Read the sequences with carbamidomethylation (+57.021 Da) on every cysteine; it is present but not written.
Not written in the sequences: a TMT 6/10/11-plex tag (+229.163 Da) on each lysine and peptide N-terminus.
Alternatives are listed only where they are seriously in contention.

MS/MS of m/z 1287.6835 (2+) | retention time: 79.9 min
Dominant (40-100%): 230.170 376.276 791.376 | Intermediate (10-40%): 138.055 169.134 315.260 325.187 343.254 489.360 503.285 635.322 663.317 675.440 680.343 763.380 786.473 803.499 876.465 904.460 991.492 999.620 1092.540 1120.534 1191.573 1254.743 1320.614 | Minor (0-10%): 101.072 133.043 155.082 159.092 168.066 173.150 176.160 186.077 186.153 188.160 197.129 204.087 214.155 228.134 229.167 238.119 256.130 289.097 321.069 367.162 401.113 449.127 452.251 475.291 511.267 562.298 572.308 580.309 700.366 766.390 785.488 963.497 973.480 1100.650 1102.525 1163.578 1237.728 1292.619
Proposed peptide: LCCQLSEAEPGTPVQWLK
Est. probability: 99%
Molecular formula: C108[13C]8H186N26[15N]2O33S2
Share of listed intensity explained: 87%
Bond coverage: 14 of 17
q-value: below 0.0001
Organism: Mus musculus
Marked peaks: imm(Q) at 101.072, imm(C(cam)) at 133.043, PG internal at 155.082, imm(W) at 159.092, PV-CO internal at 169.134, PV internal at 197.129, VQ internal at 228.134, intact tag at 230.170, PGT-H2O internal at 238.119, PGT internal at 256.130, CQ internal at 289.097, a1 at 315.260, CC internal at 321.069, PVQ internal at 325.187, b1 at 343.254, y1 at 376.276, CCQ internal at 449.127, PGTPV internal at 452.251, a2 at 475.291, y2 at 489.360, b2 at 503.285, PVQW internal at 511.267, PGTPVQ internal at 580.309, a3 at 635.322, b3 at 663.317, y3 at 675.440, a4 at 763.380, y4-H2O at 785.488, y4-NH3 at 786.473, b4 at 791.376, y4 at 803.499, a5 at 876.465, b5 at 904.460, a6 at 963.497, b6-H2O at 973.480, b6 at 991.492, y6 at 999.620, a7 at 1092.540, b7-H2O at 1102.525, b7 at 1120.534, a8 at 1163.578, b8 at 1191.573, y9 at 1254.743, a9 at 1292.619, b9 at 1320.614

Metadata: The sample was prepared from Mus musculus. Recorded for this sample: material: skeletal muscle. Protease used: trypsin. Spectra were acquired on Q Exactive HF.